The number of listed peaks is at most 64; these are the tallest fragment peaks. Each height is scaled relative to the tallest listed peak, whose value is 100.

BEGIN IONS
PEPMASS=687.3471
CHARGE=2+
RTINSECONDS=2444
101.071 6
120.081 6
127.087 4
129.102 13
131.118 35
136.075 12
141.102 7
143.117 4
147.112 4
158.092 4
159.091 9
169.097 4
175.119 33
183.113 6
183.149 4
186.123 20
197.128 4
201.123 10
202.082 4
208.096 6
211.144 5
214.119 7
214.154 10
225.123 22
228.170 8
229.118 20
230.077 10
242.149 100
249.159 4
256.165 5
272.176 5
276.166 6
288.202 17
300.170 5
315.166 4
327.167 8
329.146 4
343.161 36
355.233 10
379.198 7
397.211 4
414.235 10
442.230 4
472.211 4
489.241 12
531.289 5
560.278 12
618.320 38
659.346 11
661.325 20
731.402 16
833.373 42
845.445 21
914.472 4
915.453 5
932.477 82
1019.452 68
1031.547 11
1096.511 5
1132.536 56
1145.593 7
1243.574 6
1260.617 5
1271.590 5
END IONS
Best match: LQIWD[Carbamidomethyl]TAGQER
Reliability: 80%
Not ruled out: LQLWD[Carbamidomethyl]TAGQER [10%]
The I/L forms fit the peaks equally well.
Assigned peaks for the leading candidate: 101.07 Imm-Q, 158.09 y1-NH3, 159.09 Imm-W, 175.12 y1, 214.15 a2, 225.12 b2-NH3, 242.15 b2, 272.18 int(IW-CO), 300.17 int(IW), 355.23 b3, 472.21 y4-NH3, 489.24 y4, 560.28 y5, 661.33 y6, 833.37 y7, 1019.45 y8, 1132.54 y9, 1243.57 y10-NH3

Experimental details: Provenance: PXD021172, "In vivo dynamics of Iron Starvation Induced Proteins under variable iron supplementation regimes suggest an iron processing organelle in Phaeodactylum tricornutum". Taxon: Phaeodactylum tricornutum. Sample conditions: material: cells. The digest was prepared with trypsin. Note that the instrument was Q Exactive Plus.